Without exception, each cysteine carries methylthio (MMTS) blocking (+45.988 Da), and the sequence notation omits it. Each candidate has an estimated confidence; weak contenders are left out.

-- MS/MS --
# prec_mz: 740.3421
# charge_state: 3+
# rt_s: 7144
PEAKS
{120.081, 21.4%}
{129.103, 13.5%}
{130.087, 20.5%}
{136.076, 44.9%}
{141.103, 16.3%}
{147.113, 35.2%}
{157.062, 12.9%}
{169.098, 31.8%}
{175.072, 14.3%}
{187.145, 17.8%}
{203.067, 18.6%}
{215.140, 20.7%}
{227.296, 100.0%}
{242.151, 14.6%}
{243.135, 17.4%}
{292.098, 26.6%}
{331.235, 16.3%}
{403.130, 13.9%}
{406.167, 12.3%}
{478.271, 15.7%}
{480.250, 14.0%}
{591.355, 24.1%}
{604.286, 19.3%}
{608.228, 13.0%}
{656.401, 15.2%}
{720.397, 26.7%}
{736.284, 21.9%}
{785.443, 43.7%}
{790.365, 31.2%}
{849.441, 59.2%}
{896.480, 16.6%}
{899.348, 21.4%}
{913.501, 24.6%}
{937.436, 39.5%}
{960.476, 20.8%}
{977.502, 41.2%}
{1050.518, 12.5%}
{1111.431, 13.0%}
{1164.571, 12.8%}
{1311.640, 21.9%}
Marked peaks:
y(1) +K	147.113
y(3) +AL	331.235
y(4) +M[Oxidation]	478.271
y(5) +L	591.355
y(6) +E	720.397
y(7) +E	849.441
y(8) +Q	977.502
b(2) +SD	203.067
b(5) +LEM[Dioxidation]	608.228
b(6) +Q	736.284
b(7) +Y	899.348
y(1)-H2O	129.103
y(1)-NH3	130.087
y(6)-CH4SO	656.401
y(7)-CH4SO	785.443
y(8)-CH4SO	913.501
y(8)-NH3	960.476
y(8)-H2O++	480.250
b(9)-H2O	1111.431
a(2)	175.072
internal TL-CO	187.145
internal TL	215.140
internal LQ	242.151
internal LE	243.135
internal M[Dioxidation]Q	292.098
internal LEM[Dioxidation]	406.167
imm Y	136.076
Top hit: SDLEM[Dioxidation]QYETLQEELM[Oxidation]ALK - probable
Precursor mass error: +1.1 ppm | Protein: Keratin, type I cytoskeletal 9 (KRT9, P35527) | Residues: 272-289 | Residues the ladder does not order: S1-D2, L3-M5, E8-L10, A16-L17

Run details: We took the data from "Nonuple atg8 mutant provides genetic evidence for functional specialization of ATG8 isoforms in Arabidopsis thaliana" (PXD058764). The sample is from Arabidopsis thaliana. Protein digestion was performed with trypsin. The measurements used Orbitrap Exploris 480 as the mass spectrometer and HCD for fragmentation.